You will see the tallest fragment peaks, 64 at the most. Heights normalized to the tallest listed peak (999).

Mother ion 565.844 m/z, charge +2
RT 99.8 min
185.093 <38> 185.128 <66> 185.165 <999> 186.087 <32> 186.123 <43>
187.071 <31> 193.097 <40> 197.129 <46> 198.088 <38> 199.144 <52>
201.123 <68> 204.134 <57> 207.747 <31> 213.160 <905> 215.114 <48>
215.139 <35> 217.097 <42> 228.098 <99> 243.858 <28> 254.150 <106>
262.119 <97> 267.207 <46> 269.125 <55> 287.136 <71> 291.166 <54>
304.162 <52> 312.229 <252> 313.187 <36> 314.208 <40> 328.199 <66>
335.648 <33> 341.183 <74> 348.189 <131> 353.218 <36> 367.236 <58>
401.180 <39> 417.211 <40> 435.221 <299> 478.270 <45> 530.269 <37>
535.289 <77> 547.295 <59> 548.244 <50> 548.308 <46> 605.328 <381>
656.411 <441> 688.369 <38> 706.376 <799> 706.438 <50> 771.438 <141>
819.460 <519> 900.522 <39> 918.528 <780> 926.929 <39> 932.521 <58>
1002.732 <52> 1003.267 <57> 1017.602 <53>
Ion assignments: [(185.165, "a2+"), (186.123, "y2-H2O+"), (197.129, "internal IT-H2O"), (199.144, "internal VV"), (201.123, "internal IS"), (204.134, "y2+"), (213.160, "b2+"), (215.139, "internal IT"), (291.166, "y3+"), (312.229, "b3+"), (314.208, "internal VIT"), (348.189, "y4+"), (417.211, "y5-H2O+"), (435.221, "y5+"), (548.308, "y6+"), (605.328, "y7+"), (688.369, "y8-H2O+"), (706.376, "y8+"), (819.460, "y9+"), (900.522, "y10-H2O+"), (918.528, "y10+"), (1017.602, "y11+")]
Hits:
- LVVITGISGSGK 99%
PTMs: none
Chemical formula: C50H91N13O16
Calculated monoisotopic mass: 1129.6707 Da
Intensity explained: 71%
Backbone bonds with an ion: 10 of 11
Organism: Chlorobaculum tepidum
Neutral mass: 1129.673 Da
Stretches of unproven order: G11-K12

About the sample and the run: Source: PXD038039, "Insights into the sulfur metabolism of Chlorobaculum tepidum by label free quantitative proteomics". The sample originates from Chlorobaculum tepidum TLS. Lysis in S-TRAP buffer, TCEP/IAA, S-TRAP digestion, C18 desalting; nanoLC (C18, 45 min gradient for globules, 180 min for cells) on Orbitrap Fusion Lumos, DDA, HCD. Conditions of this sample: material: whole cell lysate; time: 40 hours post incubation. The peptides result from digestion with trypsin. Fragment ions were generated by HCD.